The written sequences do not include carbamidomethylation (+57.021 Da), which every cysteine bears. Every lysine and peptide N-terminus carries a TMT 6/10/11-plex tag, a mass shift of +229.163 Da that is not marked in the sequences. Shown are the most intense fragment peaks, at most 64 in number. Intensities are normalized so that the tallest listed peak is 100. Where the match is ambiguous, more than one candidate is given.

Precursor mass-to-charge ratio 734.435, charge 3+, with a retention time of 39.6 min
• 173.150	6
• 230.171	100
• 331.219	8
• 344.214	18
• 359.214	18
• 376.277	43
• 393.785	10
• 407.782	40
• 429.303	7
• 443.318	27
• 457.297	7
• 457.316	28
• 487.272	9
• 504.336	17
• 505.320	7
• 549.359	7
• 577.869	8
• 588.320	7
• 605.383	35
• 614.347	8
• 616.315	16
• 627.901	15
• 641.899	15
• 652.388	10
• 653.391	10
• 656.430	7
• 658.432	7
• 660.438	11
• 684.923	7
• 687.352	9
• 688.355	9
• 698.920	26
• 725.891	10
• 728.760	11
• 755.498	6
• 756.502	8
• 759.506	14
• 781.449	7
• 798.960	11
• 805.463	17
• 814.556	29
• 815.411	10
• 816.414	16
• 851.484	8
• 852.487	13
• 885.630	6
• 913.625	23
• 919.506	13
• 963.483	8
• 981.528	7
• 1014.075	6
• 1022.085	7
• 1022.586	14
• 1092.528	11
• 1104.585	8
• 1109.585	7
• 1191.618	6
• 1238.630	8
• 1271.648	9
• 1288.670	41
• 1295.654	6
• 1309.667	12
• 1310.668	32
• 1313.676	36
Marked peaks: 376.277: y1, 504.336: y2, 605.383: y3, 805.463: y5, 919.506: y6, 1104.585: y8, 1191.618: y9, 1288.670: y10, 344.214: b1, 457.297: b2, 814.556: b3, 407.782: b3²⁺, 913.625: b4, 457.316: b4²⁺, 549.359: b6²⁺, 577.869: b7²⁺, 641.899: b8²⁺, 698.920: b9²⁺, 798.960: b11²⁺, 1271.648: y10-NH3, 429.303: a2, 885.630: a4, 728.760: parent-NH3³⁺, 230.171: cleaved tag
Proposed peptide: NLKVPSGQNAETQK 99%
PTMs: only the fixed ones; Formula: C87[13C]12H168N23[15N]3O29; Calculated monoisotopic mass: 2200.2784 Da; Explained intensity: 54%; Bonds covered: 12 of 13; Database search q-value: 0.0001; Order not fixed by the main ion series: A10-E11
Further peaks fit a co-eluting peptide: EQEAQFEK (2+, m/z 733.90): 487.272: b2, 505.320: y2, 616.315: b3, 652.388: y3, 687.352: b4, 815.411: b5, 851.484: y5

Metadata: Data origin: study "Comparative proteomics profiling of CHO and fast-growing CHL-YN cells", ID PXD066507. Sample: Cricetulus griseus. Proteins were digested with trypsin. Instrument = Orbitrap Fusion Lumos; fragmentation = HCD.